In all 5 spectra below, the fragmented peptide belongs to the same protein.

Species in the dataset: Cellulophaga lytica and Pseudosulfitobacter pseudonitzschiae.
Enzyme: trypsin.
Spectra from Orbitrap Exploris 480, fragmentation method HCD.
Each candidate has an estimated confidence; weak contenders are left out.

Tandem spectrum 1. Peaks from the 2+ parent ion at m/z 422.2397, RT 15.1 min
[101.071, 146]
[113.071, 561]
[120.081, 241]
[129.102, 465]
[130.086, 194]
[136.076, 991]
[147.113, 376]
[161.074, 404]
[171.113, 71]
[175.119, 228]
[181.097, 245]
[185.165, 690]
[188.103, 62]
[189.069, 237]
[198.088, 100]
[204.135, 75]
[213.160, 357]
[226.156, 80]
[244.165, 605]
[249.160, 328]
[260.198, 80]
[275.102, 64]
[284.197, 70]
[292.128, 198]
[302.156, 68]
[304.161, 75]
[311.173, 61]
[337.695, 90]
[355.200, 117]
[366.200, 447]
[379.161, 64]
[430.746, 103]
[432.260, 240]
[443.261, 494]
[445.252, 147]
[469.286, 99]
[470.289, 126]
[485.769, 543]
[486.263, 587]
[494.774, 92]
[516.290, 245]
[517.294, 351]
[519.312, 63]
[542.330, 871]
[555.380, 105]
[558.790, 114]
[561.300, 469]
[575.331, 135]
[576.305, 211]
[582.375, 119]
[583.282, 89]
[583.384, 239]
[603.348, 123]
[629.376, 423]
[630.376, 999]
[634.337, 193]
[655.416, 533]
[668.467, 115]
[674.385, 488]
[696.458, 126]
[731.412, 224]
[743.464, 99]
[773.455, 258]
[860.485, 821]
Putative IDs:
- GMIVAQPK, probability 90%
Identified fragments:
  147.113 y1
  244.165 y2
  443.261 y4
  542.330 y5
  655.416 y6
  189.069 b2
  302.156 b3
  129.102 y1-H2O
  130.086 y1-NH3
  226.156 y2-H2O
  355.200 y3-NH3
  161.074 a2
  284.197 int(IVA)
  101.071 imm. Q

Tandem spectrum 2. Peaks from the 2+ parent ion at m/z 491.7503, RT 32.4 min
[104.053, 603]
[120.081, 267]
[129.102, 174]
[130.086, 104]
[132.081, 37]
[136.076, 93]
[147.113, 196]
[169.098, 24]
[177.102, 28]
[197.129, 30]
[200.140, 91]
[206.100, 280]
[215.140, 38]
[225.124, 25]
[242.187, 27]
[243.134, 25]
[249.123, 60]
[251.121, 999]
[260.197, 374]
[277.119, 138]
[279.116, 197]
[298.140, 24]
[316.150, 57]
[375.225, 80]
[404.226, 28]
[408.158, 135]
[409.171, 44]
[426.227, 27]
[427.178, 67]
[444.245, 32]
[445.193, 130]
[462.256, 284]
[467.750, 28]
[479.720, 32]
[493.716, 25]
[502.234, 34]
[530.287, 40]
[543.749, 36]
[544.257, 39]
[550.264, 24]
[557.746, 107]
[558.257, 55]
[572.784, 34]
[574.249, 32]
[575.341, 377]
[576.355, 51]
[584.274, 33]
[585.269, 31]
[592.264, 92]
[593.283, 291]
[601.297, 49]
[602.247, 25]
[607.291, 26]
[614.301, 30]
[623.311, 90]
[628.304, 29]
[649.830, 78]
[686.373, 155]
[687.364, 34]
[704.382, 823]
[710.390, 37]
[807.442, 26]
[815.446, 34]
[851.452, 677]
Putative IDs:
- MFEISDLK, probability 99%
Identified fragments:
  147.113 y1
  260.197 y2
  375.225 y3
  462.256 y4
  575.341 y5
  704.382 y6
  851.452 y7
  426.227 y7++
  279.116 b2
  408.158 b3
  129.102 y1-H2O
  130.086 y1-NH3
  242.187 y2-H2O
  444.245 y4-H2O
  686.373 y6-H2O
  251.121 a2
  215.140 int(EI-CO)
  225.124 int(EI-H2O)
  243.134 int(EI)
  249.123 int(FE-CO)
  277.119 int(FE)
  298.140 int(ISD-H2O)
  316.150 int(ISD)
  445.193 int(EISD)
  104.053 imm. M
  120.081 imm. F

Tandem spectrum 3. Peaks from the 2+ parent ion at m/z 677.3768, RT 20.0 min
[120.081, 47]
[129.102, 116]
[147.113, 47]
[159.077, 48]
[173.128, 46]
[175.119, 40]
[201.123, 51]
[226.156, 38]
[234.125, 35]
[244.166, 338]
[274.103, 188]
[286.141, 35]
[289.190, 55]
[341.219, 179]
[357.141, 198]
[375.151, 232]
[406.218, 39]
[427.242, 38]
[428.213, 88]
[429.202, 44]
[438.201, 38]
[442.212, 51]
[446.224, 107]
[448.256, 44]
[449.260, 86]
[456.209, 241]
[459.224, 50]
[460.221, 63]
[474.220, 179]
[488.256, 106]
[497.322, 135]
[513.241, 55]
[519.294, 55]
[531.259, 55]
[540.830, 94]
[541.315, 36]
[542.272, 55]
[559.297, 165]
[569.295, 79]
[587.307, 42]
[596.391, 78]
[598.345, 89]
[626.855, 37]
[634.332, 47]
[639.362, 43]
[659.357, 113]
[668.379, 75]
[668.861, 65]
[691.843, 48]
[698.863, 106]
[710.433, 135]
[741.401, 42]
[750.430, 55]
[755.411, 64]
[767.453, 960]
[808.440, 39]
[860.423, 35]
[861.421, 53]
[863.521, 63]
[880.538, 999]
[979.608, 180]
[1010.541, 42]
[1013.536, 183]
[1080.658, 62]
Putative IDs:
- TGDTVLGNVRPPK, probability 99%
Identified fragments:
  147.113 y1
  244.166 y2
  341.219 y3
  497.322 y4
  596.391 y5
  710.433 y6
  767.453 y7
  880.538 y8
  979.608 y9
  1080.658 y10
  540.830 y10++
  598.345 y11++
  626.855 y12++
  159.077 b2
  274.103 b3
  375.151 b4
  474.220 b5
  587.307 b6
  1013.536 b10
  129.102 y1-H2O
  226.156 y2-H2O
  750.430 y7-NH3
  863.521 y8-NH3
  357.141 b4-H2O
  456.209 b5-H2O
  569.295 b6-H2O
  446.224 a5
  668.379 p-H2O++
  668.861 p-NH3++
  173.128 int(TV-CO)
  201.123 int(TV)
  427.242 int(GNVR)

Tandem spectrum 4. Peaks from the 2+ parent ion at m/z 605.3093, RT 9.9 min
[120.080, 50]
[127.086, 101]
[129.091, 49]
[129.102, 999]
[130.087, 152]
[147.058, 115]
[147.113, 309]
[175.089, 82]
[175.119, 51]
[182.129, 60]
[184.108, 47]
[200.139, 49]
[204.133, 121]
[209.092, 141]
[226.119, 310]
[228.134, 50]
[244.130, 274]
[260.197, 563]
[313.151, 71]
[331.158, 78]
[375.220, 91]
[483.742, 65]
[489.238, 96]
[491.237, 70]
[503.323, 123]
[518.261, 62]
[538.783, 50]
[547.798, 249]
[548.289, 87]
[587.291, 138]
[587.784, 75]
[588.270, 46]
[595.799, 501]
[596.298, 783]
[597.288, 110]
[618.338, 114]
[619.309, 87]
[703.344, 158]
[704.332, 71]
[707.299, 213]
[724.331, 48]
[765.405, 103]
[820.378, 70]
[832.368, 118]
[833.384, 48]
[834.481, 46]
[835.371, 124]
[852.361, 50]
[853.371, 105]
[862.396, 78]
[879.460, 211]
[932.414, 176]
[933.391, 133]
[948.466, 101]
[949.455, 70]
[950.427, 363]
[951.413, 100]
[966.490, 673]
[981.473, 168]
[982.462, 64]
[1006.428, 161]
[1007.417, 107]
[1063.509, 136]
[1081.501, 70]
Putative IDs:
- DKSNFDKDLK, probability 99%
Identified fragments:
  147.113 y1
  260.197 y2
  375.220 y3
  503.323 y4
  618.338 y5
  765.405 y6
  879.460 y7
  966.490 y8
  483.742 y8++
  547.798 y9++
  244.130 b2
  331.158 b3
  707.299 b6
  950.427 b8
  1063.509 b9
  129.102 y1-H2O
  130.087 y1-NH3
  948.466 y8-H2O
  949.455 y8-NH3
  538.783 y9-H2O++
  226.119 b2-H2O
  313.151 b3-H2O
  932.414 b8-H2O
  933.391 b8-NH3
  596.298 p-H2O++
  120.080 imm. F

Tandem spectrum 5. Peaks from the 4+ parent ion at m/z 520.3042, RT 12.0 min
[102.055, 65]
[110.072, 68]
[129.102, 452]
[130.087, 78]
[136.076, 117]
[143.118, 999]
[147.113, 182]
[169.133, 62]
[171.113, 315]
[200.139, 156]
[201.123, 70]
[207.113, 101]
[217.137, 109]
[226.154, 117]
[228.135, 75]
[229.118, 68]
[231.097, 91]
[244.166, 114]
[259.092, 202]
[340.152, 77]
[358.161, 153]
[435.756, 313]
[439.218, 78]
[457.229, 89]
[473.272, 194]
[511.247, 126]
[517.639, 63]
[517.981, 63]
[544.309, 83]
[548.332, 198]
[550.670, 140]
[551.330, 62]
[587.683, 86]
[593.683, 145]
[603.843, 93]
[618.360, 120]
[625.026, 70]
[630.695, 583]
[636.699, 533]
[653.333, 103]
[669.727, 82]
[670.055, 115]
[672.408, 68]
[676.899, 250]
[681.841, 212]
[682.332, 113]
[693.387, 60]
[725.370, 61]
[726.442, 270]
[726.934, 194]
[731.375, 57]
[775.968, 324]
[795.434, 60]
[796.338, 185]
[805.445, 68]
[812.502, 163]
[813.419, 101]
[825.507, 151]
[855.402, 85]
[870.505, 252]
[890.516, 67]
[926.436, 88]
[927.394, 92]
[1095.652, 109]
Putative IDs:
- AVEEVVVKEPKPTKAPASAK, probability 99%
Identified fragments:
  147.113 y1
  473.272 y5
  544.309 y6
  672.408 y7
  870.505 y9
  435.756 y9++
  1095.652 y11
  548.332 y11++
  676.899 y13++
  775.968 y15++
  825.507 y16++
  550.670 y16+++
  593.683 y17+++
  636.699 y18+++
  669.727 y19+++
  171.113 b2
  129.102 y1-H2O
  130.087 y1-NH3
  200.139 y2-H2O
  201.123 y2-NH3
  228.135 y5-H2O++
  603.843 y12-H2O++
  143.118 a2
  226.154 int(PK)
  229.118 int(VE)
  231.097 int(EE-CO)
  259.092 int(EE)
  340.152 int(VEE-H2O)
  358.161 int(VEE)
  457.229 int(VEEV)
  102.055 imm. E
  670.055 y19+++ isotope

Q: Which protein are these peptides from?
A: Transcription termination factor Rho (rho, F0RGE0, Cellulophaga lytica).

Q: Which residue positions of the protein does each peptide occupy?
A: MFEISDLK (1-8), AVEEVVVKEPKPTKAPASAK (49-68), DKSNFDKDLK (163-172), TGDTVLGNVRPPK (230-242), GMIVAQPK (308-315).

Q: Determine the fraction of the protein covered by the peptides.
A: 59 of 552 residues covered (11%).